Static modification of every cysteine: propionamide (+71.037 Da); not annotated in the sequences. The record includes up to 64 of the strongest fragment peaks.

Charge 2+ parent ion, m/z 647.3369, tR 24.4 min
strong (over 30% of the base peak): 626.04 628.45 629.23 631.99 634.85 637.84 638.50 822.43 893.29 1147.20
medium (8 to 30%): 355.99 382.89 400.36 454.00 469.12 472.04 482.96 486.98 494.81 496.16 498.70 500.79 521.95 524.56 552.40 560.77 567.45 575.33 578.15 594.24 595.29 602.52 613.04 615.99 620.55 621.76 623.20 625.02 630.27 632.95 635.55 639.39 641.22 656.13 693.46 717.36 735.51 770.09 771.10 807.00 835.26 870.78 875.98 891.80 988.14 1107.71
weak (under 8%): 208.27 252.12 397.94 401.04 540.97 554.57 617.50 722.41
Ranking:
1) SVTIASTM(ox)SPGVK, probability 99%
Theoretical neutral mass: 1292.6646 Da
Error: -4.1 ppm
Cleavages seen: 6 of 12
Organism: Eubacterium maltosivorans
Measured neutral mass: 1292.659 Da
Stretches of unproven order: S1-V2, T3-I4, S6-M8, P10-V12
Fragment ions: y(4) 400.36 | b(4) 401.04 | b(5)-H2O 454.00 | y(5)-H2O 469.12 | b(5) 472.04 | y(5) 486.98 | b(6)-H2O 540.97 | y(11)++ 554.57 | prec-H2O++ 638.50 | y(8) 822.43 | y(9) 893.29 | b(12) 1147.20

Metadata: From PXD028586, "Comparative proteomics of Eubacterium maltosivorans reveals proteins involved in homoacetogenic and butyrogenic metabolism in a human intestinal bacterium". organism=Eubacterium maltosivorans. Eubacterium maltosivorans, a human intestinal acetogen, was grown on lactate plus acetate, on H2/CO2, or on glucose to find proteins involved in lactate use and in the Wood-Ljungdahl pathway. Cell proteomes from each growth condition (three biological replicates each) were compared. Conditions of this sample: material: cells; time: late exponential phase. Proteins were cut into peptides with trypsin. Fragmentation was carried out by CID, with LTQ Orbitrap as the instrument. MS2 resolution: low (0.5 m/z tolerance).